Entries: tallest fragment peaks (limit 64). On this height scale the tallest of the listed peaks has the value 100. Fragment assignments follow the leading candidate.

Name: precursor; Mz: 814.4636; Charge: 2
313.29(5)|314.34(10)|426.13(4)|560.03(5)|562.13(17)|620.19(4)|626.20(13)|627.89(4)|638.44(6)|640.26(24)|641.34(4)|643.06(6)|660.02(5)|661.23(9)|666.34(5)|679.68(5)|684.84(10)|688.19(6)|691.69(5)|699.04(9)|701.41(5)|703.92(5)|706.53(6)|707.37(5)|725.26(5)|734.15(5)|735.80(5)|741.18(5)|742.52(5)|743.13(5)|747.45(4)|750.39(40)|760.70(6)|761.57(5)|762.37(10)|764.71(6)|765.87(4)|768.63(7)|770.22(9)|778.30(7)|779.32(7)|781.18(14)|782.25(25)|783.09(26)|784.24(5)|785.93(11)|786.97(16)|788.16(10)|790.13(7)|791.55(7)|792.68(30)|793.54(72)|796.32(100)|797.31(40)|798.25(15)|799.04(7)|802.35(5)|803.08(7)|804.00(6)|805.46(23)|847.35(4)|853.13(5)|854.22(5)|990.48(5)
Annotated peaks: y2 +WK(+229.16) 562.13, y5 +EK(+42.01)E 990.48, b4 638.44, precursor-H2O++ 805.46
Best candidate: (+229.16)-VATHEK(+42.01)EWK(+229.16) (prob. 90%)
PTMs: a TMT 6/10/11-plex tag on the N-terminus, acetylation on K6 and a TMT 6/10/11-plex tag on K9; Calculated monoisotopic mass: 1626.9135 Da; Precursor mass error: -0.5 ppm; Intensity explained: 7%; Bond coverage: 2 of 8; Protein match: Host cell factor 1 (HCFC1, P51610); Residues: 283-291; Taxon: Homo sapiens; Measured neutral mass: 1626.913 Da; Residues whose order the peaks leave open: V1-H4, E5-E7, W8-K9

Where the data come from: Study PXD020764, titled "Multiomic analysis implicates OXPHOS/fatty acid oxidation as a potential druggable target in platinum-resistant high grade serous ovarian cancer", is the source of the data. The sample comes from Homo sapiens. Digestion of the proteins employed trypsin. Instrument: Orbitrap Fusion (fragmentation by CID). The fragment scans are low resolution (about ±0.5 m/z).